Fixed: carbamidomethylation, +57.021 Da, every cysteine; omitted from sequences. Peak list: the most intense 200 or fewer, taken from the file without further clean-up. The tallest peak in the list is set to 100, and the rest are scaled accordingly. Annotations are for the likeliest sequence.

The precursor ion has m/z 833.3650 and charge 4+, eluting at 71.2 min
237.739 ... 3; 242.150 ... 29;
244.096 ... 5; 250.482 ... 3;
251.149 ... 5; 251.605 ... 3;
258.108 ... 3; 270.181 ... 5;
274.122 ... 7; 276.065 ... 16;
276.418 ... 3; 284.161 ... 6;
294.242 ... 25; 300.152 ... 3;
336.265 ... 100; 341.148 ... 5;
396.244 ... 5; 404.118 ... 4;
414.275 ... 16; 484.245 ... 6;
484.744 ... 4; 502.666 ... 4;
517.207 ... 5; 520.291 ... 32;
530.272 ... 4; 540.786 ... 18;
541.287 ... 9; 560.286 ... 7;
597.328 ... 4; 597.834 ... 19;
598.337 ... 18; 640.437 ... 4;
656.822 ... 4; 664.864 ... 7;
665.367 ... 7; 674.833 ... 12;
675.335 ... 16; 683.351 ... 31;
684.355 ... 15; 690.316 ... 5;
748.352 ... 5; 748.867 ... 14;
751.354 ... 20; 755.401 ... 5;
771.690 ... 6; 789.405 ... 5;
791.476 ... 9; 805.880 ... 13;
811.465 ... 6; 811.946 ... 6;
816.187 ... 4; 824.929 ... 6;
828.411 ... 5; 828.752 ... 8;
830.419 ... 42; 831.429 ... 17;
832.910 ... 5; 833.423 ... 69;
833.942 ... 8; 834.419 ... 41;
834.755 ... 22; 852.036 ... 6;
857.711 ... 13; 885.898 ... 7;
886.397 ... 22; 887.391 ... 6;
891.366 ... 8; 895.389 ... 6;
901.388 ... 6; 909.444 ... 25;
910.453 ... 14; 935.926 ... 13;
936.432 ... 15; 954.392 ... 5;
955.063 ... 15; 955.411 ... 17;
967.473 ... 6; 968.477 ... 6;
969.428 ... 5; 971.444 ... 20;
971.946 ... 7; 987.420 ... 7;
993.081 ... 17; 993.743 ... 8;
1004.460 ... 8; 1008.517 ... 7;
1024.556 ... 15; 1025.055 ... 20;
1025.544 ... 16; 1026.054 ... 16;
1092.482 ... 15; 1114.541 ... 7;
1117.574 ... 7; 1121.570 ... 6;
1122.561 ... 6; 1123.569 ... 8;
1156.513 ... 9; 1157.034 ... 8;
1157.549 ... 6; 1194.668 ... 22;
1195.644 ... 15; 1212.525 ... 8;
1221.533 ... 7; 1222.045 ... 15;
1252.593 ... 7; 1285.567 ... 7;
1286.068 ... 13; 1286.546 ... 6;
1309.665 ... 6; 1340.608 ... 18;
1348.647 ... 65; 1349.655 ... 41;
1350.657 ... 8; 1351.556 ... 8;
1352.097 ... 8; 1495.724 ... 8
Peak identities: 520.291 = y4+, 683.351 = y5+, 830.419 = y6+, 967.473 = y7+, 484.245 = y7++, 540.786 = y8++, 805.880 = y12++, 885.898 = y13++, 690.316 = y16+++, 1092.482 = y17++, 1156.513 = y18++, 1285.567 = y20++, 954.392 = y22+++, 242.150 = b3+, 1212.525 = y19-NH3++, 484.744 = y7++ M+1, 541.287 = y8++ M+1, 684.355 = y5+ M+1, 831.429 = y6+ M+1, 968.477 = y7+ M+1, 1286.068 = y20++ M+1
Top hit: VAALDCMEEKN[Deamidated]QAVCHDYDIHFYPTFR
Confidence: uncertain
Also possible: VAALDCMEEKNQ[Deamidated]AVCHDYDIHFYPTFR (outside chance)
These differ only in where the modification sits.
Protein's organism: Homo sapiens

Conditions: The sample originates from Homo sapiens. Recorded for this sample: strain: U2OS; treatment: hydroxyurea; time: 2 h; extract: His10-SUMO-2 conjugate purification (denaturing). Protease for the digest: trypsin. Frag. method: HCD.